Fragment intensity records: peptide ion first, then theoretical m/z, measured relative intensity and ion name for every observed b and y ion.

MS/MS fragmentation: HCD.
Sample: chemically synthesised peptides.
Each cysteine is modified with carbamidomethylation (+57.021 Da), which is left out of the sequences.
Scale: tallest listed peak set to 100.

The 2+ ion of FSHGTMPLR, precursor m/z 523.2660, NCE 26
175.119 [11] <y_1>
235.108 [3] <b_2>
372.167 [8] <b_3>
385.256 [4] <y_3>
406.216 [100] <y_7^2>
429.188 [1] <b_4>
449.732 [23] <y_8^2>
516.296 [5] <y_4>
617.344 [9] <y_5>
674.365 [43] <y_6>
811.424 [3] <y_7>

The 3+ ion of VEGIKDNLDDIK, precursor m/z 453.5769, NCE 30
147.113 [52] <y_1>
229.118 [37] <b_2>
260.197 [100] <y_2>
286.140 [4] <b_3>
302.171 [1] <y_5^2>
375.224 [13] <y_3>
399.224 [1] <b_4>
480.753 [35] <y_8^2>
490.251 [14] <y_4>
537.295 [5] <y_9^2>
565.806 [55] <y_10^2>
603.335 [6] <y_5>
630.328 [39] <y_11^2>
717.378 [12] <y_6>
756.389 [7] <b_7>
832.405 [38] <y_7>
960.500 [22] <y_8>
1073.584 [1] <y_9>
1099.527 [1] <b_10>

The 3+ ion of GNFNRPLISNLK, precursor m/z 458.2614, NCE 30
147.113 [35] <y_1>
172.072 [31] <b_2>
260.197 [20] <y_2>
287.682 [1] <y_5^2>
319.140 [2] <b_3>
374.240 [6] <y_3>
392.750 [5] <y_7^2>
461.272 [58] <y_4>
470.801 [19] <y_8^2>
527.822 [65] <y_9^2>
574.356 [40] <y_5>
601.356 [100] <y_10^2>
687.440 [8] <y_6>
784.493 [14] <y_7>
799.421 [2] <b_7>

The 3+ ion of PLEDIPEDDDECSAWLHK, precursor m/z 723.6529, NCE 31
147.113 [33] <y_1>
211.144 [66] <b_2>
284.172 [61] <y_2>
340.187 [24] <b_3>
371.206 [16] <y_6^2>
397.256 [31] <y_3>
451.221 [25] <y_7^2>
455.214 [59] <b_4>
515.742 [5] <y_8^2>
568.298 [44] <b_5>
573.256 [10] <y_9^2>
583.335 [36] <y_4>
630.769 [5] <y_10^2>
654.372 [28] <y_5>
665.350 [4] <b_6>
688.283 [5] <y_11^2>
741.404 [63] <y_6>
794.393 [31] <b_7>
801.330 [100] <y_13^2>
901.435 [50] <y_7>
909.420 [22] <b_8>
979.907 [21] <y_16^2>
1024.447 [17] <b_9>
1030.477 [17] <y_8>
1139.474 [28] <b_10>
1145.504 [9] <y_9>
1260.531 [7] <y_10>
1268.516 [8] <b_11>
1375.558 [11] <y_11>
1601.654 [7] <y_13>

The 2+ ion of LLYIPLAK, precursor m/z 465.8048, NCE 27
147.113 [1] <y_1>
218.150 [5] <y_2>
227.175 [32] <b_2>
331.234 [1] <y_3>
352.721 [1] <y_6^2>
390.239 [5] <b_3>
409.263 [3] <y_7^2>
428.287 [69] <y_4>
541.371 [15] <y_5>
600.376 [1] <b_5>
704.434 [100] <y_6>
817.518 [20] <y_7>

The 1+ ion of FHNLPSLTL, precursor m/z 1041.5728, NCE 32
285.135 [64] <b_2>
346.234 [1] <y_3>
399.178 [100] <b_3>
512.262 [38] <b_4>
530.318 [25] <y_5>
609.314 [3] <b_5>
643.403 [7] <y_6>
696.346 [5] <b_6>
809.430 [7] <b_7>
894.504 [5] <y_8>

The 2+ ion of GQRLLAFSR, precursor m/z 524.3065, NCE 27
175.119 [100] <y_1>
186.087 [34] <b_2>
262.151 [17] <y_2>
342.188 [48] <b_3>
409.219 [26] <y_3>
431.767 [16] <y_7^2>
437.251 [6] <b_8^2>
455.272 [12] <b_4>
480.257 [63] <y_4>
568.357 [30] <b_5>
593.341 [60] <y_5>
639.394 [46] <b_6>
706.425 [81] <y_6>
786.462 [60] <b_7>
873.494 [62] <b_8>

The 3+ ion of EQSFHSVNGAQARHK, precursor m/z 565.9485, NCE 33
147.113 [19] <y_1>
258.108 [13] <b_2>
345.140 [11] <b_3>
441.239 [13] <y_8^2>
511.310 [31] <y_4>
534.289 [16] <y_10^2>
602.818 [100] <y_11^2>
639.369 [59] <y_5>
719.869 [54] <y_13^2>
767.427 [14] <y_7>
775.366 [15] <b_14^2>
881.470 [19] <y_8>